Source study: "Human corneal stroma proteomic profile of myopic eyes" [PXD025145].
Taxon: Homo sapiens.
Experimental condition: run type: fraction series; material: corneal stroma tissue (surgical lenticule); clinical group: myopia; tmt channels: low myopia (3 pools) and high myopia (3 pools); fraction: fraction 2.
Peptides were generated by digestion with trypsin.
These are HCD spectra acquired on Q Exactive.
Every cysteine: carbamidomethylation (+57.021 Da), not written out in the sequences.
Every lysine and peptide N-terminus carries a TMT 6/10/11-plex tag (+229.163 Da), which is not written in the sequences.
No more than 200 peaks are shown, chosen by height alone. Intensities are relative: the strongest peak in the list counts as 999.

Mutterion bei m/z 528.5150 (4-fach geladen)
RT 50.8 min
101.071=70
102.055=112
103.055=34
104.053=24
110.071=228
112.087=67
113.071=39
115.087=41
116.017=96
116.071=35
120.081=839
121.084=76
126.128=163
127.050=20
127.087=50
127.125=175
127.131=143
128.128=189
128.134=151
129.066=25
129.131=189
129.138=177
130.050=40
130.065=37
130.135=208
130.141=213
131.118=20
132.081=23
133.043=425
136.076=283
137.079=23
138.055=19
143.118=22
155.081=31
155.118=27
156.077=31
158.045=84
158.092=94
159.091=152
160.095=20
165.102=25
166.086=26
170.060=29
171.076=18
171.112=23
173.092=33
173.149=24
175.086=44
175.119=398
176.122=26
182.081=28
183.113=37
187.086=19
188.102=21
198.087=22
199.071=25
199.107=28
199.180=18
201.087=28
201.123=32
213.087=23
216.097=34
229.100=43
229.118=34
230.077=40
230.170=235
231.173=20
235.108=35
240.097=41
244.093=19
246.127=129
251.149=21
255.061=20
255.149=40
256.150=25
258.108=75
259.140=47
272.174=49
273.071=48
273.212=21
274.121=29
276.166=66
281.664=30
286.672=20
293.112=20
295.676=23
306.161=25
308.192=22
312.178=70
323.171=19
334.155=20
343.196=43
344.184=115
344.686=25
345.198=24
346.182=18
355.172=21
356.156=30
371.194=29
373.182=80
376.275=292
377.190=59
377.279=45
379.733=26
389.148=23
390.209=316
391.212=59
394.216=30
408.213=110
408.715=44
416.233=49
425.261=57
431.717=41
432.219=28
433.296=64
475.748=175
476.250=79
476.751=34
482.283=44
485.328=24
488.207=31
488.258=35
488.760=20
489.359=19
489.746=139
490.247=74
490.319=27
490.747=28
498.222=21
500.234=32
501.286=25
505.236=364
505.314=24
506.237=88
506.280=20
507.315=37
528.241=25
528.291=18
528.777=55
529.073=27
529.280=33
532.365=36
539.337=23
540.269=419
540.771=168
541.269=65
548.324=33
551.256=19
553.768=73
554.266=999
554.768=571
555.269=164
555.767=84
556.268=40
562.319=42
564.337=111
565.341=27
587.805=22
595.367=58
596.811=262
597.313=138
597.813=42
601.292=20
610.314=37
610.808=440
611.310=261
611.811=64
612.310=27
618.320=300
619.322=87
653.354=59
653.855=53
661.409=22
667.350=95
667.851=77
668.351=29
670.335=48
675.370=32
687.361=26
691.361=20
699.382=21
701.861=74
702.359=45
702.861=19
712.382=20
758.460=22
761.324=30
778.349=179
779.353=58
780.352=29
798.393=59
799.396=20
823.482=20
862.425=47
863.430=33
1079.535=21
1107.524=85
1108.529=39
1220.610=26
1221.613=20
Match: ADRDQYELLCLDNTR [99%]
Elemental formula: C85[13C]4H144N25[15N]O31S | Monoisotopic mass: 2110.0316 Da | Precursor error: -0.3 ppm | Backbone bonds with an ion: 13 of 14 | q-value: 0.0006 | Source protein: Serotransferrin (TF, P02787) | Neutral mass: 2110.031 Da | Order not fixed by the main ion series: A1-D2
Ion assignments:
y1 +R	175.12
y2 +T	276.17
y3 +N	390.21
y4 +D	505.24
y5 +L	618.32
y6 +C	778.35
b2 +AD	416.23
b3 2+ +R	286.67
b4 +D	687.36
b4 2+	344.18
b5 2+ +Q	408.21
b6 2+ +Y	489.75
b7 +E	1107.52
b7 2+	554.27
b8 +L	1220.61
b8 2+	610.81
b9 2+ +L	667.35
y1-NH3	158.09
y2-NH3	259.14
y3-NH3	373.18
y4-NH3	488.21
y5-NH3	601.29
y6-NH3	761.32
b4-NH3	670.34
b5-NH3	798.39
a1	273.21
a7	1079.54
internal NT-CO	188.10
internal NT-H2O	198.09
internal LD-CO	201.12
internal NT	216.10
internal LD	229.12
internal DN	230.08
internal DQ	244.09
internal LC-CO	246.13
internal LC	274.12
internal YE	293.11
internal CLD	389.15
imm. Q	101.07
imm. E	102.06
imm. R-NH3	112.09
imm. C(cam)	133.04
imm. Y	136.08
intact tag	230.17
reporter ion	126.13
reporter ion	127.13
reporter ion	127.13
reporter ion	128.13
reporter ion	128.13
reporter ion	129.13
reporter ion	129.14
reporter ion	130.14
reporter ion	130.14
imm. Y isotope	137.08
y1 isotope	176.12
intact tag isotope	231.17
b4 2+ isotope	344.69
y3 isotope	391.21
b5 2+ isotope	408.72
b6 2+ isotope	490.25
b6 2+ 2nd isotope	490.75
y4 isotope	506.24
b7 2+ isotope	554.77
b7 2+ 2nd isotope	555.27
b7 2+ 3rd isotope	555.77
b8 2+ isotope	611.31
b8 2+ 2nd isotope	611.81
b8 2+ 3rd isotope	612.31
y5 isotope	619.32
b9 2+ isotope	667.85
b9 2+ 2nd isotope	668.35
y6 isotope	779.35
y6 2nd isotope	780.35
b5-NH3 isotope	799.40
b7 isotope	1108.53
b8 isotope	1221.61